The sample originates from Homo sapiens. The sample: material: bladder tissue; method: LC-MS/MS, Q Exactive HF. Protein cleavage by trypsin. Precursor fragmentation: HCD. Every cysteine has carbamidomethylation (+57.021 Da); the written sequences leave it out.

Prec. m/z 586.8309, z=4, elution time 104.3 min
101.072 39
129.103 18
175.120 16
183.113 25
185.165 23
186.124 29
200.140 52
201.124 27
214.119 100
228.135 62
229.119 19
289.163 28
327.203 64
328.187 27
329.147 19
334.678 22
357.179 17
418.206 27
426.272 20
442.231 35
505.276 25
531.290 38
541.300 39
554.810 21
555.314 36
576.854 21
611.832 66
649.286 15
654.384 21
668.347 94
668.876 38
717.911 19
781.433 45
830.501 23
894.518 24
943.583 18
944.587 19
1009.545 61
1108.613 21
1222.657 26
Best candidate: VNIVDLQQVINVDLIHIENR
Match confidence: confident, 99%
Calculated mass: 2343.2910 Da
Precursor error: +1.5 ppm
Protein's organism: Homo sapiens
Neutral mass: 2343.294 Da
Fragment matches: immonium Q = 101.072; y1+ = 175.120; a2+ = 186.124; int NI-CO = 200.140; int DL-CO = 201.124; b2+ = 214.119; int NI = 228.135; int DL = 229.119; y2+ = 289.163; b3+ = 327.203; int IVD = 328.187; int NVD = 329.147; y5++ = 334.678; int DLQ = 357.179; y3+ = 418.206; b4+ = 426.272; int NIVD = 442.231; y8++ = 505.276; y4+ = 531.290; b5+ = 541.300; y9++ = 554.810; y10++ = 611.832; b6+ = 654.384; y5+ = 668.347; y12++ = 717.911; y6+ = 781.433; y7+ = 894.518; y8+ = 1009.545; y9+ = 1108.613; y10+ = 1222.657